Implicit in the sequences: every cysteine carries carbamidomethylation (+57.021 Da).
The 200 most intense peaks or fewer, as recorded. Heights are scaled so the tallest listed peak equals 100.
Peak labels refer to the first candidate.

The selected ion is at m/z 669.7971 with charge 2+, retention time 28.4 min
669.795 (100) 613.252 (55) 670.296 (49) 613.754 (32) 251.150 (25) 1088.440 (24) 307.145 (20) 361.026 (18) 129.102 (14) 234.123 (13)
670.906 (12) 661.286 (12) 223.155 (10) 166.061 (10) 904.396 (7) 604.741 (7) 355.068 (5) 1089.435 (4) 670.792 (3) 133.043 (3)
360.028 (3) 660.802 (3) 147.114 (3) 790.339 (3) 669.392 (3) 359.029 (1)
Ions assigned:
  147.114 y1
  307.145 y2
  1088.440 y9
  613.252 y10++
  251.150 b2
  790.339 b7
  904.396 b8
  129.102 y1-H2O
  604.741 y10-NH3++
  223.155 a2
  660.802 p-H2O++
  661.286 p-NH3++
  669.795 p++
  133.043 imm C(cam)
  613.754 y10++ isotope
  670.296 p++ isotope
  670.792 p++ 2nd isotope
  1089.435 y9 isotope
Shortlist:
* LHAHDESNQCK | 99%
Molecular formula: C53H83N19O20S | Precursor mass error: +1.0 ppm | Share of listed intensity explained: 85% | Bonds covered: 6 of 10 | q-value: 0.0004 | Protein match: Small ribosomal subunit protein uS17 (rpsQ, A0A2S3WVG3) | Position in protein: 47-57 | Protein's organism: Pseudomonas putida | Precursor neutral mass: 1337.580 Da

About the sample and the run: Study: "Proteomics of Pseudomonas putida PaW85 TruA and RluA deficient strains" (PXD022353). Sample species: Pseudomonas putida KT2440. Sample details: strain: PaW85 (KT2440 isogenic); material: whole cells; genotype: rluA deletion; medium: M9 glucose + casamino acids; time: mid-log phase. The sample was digested using trypsin. Instrument | LTQ Orbitrap XL.